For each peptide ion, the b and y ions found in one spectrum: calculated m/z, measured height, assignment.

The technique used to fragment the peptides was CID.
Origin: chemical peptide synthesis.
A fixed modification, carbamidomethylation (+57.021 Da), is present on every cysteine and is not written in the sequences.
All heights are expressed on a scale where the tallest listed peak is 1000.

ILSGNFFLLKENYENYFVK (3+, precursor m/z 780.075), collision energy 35
227.175=26(b2) 246.181=4(y2) 314.207=9(b3) 335.682=1(y5 2+) 371.229=1(b4) 393.250=12(y3) 400.203=1(y6 2+) 481.735=2(y7 2+) 485.272=10(b5) 538.756=3(y8 2+)
556.313=12(y4) 567.340=3(b10 2+) 603.277=5(y9 2+) 632.340=17(b6) 667.325=110(y10 2+) 670.356=26(y5) 688.882=12(b12 2+) 770.414=4(b13 2+) 779.409=1(b7) 780.409=1(y12 2+)
799.398=48(y6) 834.935=1(b14 2+) 891.957=5(b15 2+) 892.493=13(b8) 962.462=34(y7) 984.499=58(y15 2+) 1005.577=24(b9) 1047.023=4(b17 2+) 1056.526=1000(y17 2+) 1076.505=21(y8)
1133.672=4(b10) 1205.547=27(y9) 1262.714=2(b11) 1333.642=5(y10) 1376.757=1(b12) 1446.726=2(y11) 1539.821=1(b13) 1559.810=1(y12) 1668.863=1(b14) 1706.879=1(y13)
1967.990=1(y15)

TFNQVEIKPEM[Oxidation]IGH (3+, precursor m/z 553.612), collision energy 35
156.077=1(y1) 213.098=7(y2) 249.123=106(b2) 301.634=1(y5 2+) 326.182=4(y3) 350.160=33(y6 2+) 363.166=9(b3) 414.208=53(y7 2+) 470.750=127(y8 2+) 473.218=13(y4)
480.761=7(b8 2+) 491.225=26(b4) 529.287=11(b9 2+) 535.271=142(y9 2+) 584.805=213(y10 2+) 590.293=27(b5) 593.809=1(b10 2+) 602.260=3(y5) 648.834=140(y11 2+) 667.326=4(b11 2+)
699.313=88(y6) 705.856=1000(y12 2+) 719.336=14(b6) 723.869=2(b12 2+) 752.379=8(b13 2+) 779.390=67(y13 2+) 827.408=11(y7) 832.420=19(b7) 940.492=7(y8) 960.515=4(b8)
1069.535=7(y9) 1168.603=6(y10) 1333.646=1(b11)

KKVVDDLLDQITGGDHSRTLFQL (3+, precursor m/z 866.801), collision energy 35
257.197=14(b2) 260.160=16(y2) 343.198=10(b6 2+) 356.266=45(b3) 389.235=15(y6 2+) 399.740=5(b7 2+) 407.229=62(y3) 455.334=54(b4) 456.282=25(b8 2+) 501.280=79(y8 2+)
513.795=23(b9 2+) 520.313=11(y4) 558.793=29(y9 2+) 570.361=140(b5) 577.824=46(b10 2+) 587.304=30(y10 2+) 615.815=29(y11 2+) 621.361=40(y5) 634.366=26(b11 2+) 666.339=168(y12 2+)
684.890=174(b12 2+) 685.388=174(b6) 713.401=58(b13 2+) 722.881=69(y13 2+) 777.462=139(y6) 786.910=258(y14 2+) 798.472=91(b7) 799.425=124(b15 2+) 844.424=214(y15 2+) 900.966=88(y16 2+)
911.471=111(b17 2+) 911.556=111(b8) 957.508=243(y17 2+) 989.521=131(b18 2+) 1001.553=144(y8) 1015.021=455(y18 2+) 1026.583=245(b9) 1040.045=27(b19 2+) 1072.535=323(y19 2+) 1096.587=401(b20 2+)
1116.580=53(y9) 1122.069=541(y20 2+) 1154.642=75(b10) 1170.121=607(b21 2+) 1171.603=1000(y21 2+) 1173.601=114(y10) 1230.623=184(y11) 1234.151=92(b22 2+) 1235.651=293(y22 2+) 1267.726=69(b11)
1331.670=181(y12) 1368.773=38(b12) 1425.795=14(b13) 1444.754=29(y13) 1482.816=6(b14) 1572.813=32(y14) 1597.843=29(b15) 1687.840=4(y15) 1734.902=1(b16) 1800.924=1(y16)
1914.008=1(y17)